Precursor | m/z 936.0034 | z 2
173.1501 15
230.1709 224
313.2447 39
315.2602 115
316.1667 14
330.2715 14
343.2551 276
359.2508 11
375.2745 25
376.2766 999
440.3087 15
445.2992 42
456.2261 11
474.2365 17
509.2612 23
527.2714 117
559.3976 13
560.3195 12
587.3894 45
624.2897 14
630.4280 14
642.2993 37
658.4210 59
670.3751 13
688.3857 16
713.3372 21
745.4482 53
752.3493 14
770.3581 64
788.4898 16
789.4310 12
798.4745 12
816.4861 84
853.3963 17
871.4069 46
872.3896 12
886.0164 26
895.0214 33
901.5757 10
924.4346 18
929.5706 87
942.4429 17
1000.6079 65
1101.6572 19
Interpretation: [+229.1629]-LPFASALATGADC[+47.9847]K[+229.1629]
Conf.: very likely
Precursor mass error: +0.6 ppm
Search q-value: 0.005
Order not fixed by the main ion series: F3-A4
Peaks accounted for: 230.1709 tag ion, 315.2602 a1, 316.1667 PFA internal, 343.2551 b1, 359.2508 y1-NH3, 376.2766 y1, 440.3087 b2, 474.2365 PFASA internal, 509.2612 y2-H2O, 527.2714 y2, 624.2897 y3-H2O, 642.2993 y3, 658.4210 b4, 713.3372 y4, 745.4482 b5, 752.3493 y5-H2O, 770.3581 y5, 788.4898 a6, 798.4745 b6-H2O, 816.4861 b6, 853.3963 y6-H2O, 871.4069 y6, 901.5757 a7, 924.4346 y7-H2O, 929.5706 b7, 942.4429 y7, 1000.6079 b8, 1101.6572 b9

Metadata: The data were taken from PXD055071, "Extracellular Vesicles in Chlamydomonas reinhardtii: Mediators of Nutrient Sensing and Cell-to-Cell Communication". organism=Chlamydomonas reinhardtii. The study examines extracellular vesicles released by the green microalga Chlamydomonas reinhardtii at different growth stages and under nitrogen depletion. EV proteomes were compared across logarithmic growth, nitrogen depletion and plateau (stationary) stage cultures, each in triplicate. The sample: material: extracellular vesicles from culture medium. Peptides were produced with trypsin as the protease. The instrument was Orbitrap Fusion, and the fragmentation method was HCD.